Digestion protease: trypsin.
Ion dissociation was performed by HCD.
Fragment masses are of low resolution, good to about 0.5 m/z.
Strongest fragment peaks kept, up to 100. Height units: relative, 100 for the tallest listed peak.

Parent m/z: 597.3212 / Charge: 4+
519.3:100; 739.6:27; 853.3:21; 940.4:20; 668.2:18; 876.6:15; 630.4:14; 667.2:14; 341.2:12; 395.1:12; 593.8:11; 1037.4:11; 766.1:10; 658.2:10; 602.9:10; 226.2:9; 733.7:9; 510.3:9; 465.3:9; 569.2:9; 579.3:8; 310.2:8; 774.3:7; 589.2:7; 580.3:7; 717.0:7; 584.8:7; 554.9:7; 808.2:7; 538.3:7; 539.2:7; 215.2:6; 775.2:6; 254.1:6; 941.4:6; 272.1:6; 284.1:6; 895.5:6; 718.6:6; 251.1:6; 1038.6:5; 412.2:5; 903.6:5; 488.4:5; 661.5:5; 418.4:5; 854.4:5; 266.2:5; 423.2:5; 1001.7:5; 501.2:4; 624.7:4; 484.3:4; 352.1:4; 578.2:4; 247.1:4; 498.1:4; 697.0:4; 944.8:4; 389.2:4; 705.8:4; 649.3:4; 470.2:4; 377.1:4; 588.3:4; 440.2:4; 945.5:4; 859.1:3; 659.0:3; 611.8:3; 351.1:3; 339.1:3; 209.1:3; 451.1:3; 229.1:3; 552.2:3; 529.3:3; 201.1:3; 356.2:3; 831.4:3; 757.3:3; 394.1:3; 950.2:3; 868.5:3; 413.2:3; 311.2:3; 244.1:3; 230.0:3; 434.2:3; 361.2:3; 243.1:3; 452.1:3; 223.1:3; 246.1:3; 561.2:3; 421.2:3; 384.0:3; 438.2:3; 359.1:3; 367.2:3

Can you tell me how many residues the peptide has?
Residue count: 20.

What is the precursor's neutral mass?
2385.256 Da, found by subtracting 1.00728 from the m/z and multiplying the difference by 4.

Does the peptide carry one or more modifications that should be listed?
No modifications to list.

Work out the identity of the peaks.
310.2 (y2 +YK), 438.2 (y3 +Q), 895.5 (y7), 876.6 (y14++), 739.6 (y18+++), 272.1 (b3 +AVT), 465.3 (b12+++), 668.2 (y5 or y16+++)

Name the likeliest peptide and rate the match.
AVTILHHTRPEHVNIETQYK, confident, 99%

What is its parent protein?
Uncharacterized protein YvbH (yvbH, O32245), residues 153 to 172.

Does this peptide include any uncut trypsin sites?
No site was missed.

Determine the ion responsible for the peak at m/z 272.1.
The peak at m/z 272.1 is b3: the first 3 residues (AVT), charge 1+.